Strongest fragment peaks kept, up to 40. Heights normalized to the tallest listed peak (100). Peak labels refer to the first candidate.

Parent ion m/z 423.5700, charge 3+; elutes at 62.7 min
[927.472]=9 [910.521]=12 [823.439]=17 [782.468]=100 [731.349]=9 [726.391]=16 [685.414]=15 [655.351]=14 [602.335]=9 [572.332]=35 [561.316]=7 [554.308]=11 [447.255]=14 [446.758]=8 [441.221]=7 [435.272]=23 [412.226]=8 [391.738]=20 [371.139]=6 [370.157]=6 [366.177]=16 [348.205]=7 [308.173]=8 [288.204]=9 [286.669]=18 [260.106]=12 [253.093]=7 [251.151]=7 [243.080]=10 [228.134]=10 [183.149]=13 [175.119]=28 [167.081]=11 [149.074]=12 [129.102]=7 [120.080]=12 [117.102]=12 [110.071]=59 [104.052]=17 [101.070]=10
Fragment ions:
y1 +R: 175.119
y2 +L: 288.204
y3 +F: 435.272
y4 +H: 572.332
y4^2: 286.669
y5 +L: 685.414
y6 +P: 782.468
y6^2: 391.738
y7 +Q: 910.521
b2 +VQ: 228.134
y7-NH3^2: 447.255
int. LH: 251.151
int. QM: 260.106
int. PLH: 348.205
imm. Q: 101.070
imm. M: 104.052
imm. H: 110.071
imm. F: 120.080
Sequences that fit:
* VQMQPLHFLR | 99%
Modifications: none
Precursor error: +1.7 ppm
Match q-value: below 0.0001
Order taken from the database: V1-Q2

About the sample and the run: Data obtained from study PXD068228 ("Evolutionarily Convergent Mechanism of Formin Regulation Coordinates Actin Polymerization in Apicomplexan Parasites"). Sample species: Toxoplasma gondii ME49. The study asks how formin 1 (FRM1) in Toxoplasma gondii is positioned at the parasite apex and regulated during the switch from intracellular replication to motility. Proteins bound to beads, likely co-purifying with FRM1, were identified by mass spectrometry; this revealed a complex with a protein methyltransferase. Sample details: strain: ME49; extract: in-gel tryptic digest. The digesting enzyme was trypsin. Analysis was carried out on Orbitrap Eclipse.